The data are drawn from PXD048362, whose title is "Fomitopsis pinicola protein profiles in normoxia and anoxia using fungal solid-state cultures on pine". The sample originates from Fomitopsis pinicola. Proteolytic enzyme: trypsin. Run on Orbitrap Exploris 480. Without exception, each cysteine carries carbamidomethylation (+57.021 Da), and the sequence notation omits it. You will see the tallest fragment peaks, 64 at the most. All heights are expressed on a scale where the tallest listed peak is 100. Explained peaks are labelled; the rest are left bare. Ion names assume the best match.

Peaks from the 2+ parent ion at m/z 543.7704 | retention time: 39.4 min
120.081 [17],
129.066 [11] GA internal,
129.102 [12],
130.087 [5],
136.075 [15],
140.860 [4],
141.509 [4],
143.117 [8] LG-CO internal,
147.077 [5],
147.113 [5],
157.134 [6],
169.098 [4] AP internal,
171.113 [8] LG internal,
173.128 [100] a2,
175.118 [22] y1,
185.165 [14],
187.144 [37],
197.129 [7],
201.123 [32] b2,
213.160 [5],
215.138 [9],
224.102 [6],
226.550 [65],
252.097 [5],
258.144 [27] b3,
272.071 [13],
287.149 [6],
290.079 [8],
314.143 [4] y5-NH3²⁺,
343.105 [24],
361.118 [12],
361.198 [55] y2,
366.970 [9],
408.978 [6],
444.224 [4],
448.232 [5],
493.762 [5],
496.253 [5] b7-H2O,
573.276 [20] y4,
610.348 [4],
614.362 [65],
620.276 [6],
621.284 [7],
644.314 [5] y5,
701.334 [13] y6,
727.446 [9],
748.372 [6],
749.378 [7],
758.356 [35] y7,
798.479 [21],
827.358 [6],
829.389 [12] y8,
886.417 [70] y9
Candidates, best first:
1. SLGAGGAPDWR (99%)
Error: +0.8 ppm
Share of listed intensity explained: 49%
Protein: Eukaryotic translation initiation factor 3 subunit D (FOMPIDRAFT_97722, S8E0R4)
Protein positions: 441-451
Neutral mass: 1085.526 Da
Order not shown by the fragments: S1-L2, P8-D9